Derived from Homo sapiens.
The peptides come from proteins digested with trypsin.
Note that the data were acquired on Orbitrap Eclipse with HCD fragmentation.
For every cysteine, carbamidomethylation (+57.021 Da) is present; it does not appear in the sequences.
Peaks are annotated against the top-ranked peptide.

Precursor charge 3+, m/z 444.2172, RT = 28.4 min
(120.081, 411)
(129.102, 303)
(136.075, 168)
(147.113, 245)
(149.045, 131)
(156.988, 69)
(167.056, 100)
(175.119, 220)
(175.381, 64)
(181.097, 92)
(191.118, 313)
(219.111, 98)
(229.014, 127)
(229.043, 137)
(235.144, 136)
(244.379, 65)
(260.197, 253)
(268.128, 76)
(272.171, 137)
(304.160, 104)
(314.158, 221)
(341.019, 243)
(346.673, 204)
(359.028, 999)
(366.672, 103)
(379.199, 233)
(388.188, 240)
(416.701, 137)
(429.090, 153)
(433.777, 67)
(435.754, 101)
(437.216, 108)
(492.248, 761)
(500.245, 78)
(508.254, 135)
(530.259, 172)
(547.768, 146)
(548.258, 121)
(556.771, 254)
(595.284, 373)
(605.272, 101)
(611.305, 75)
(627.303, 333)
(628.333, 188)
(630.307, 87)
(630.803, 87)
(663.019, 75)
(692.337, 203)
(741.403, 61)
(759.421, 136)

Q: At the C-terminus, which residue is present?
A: The residue is arginine (R).

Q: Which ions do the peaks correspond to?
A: 492.248 = y8^2+, 120.081 = imm. F, 191.118 = a2, 556.771 = y9^2+, 379.199 = y6^2+, 175.119 = y1, 530.259 = y4, 547.768 = y9-18^2+, 548.258 = y9-17^2+, 304.160 = y2, 219.111 = b2, 630.803 = y10^2+ 13C, 630.307 = y10^2+

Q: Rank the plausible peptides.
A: {"AFEPEARPEER": "99%"}

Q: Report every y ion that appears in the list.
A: y1, y2, y4, y6, y8, y9 and y10.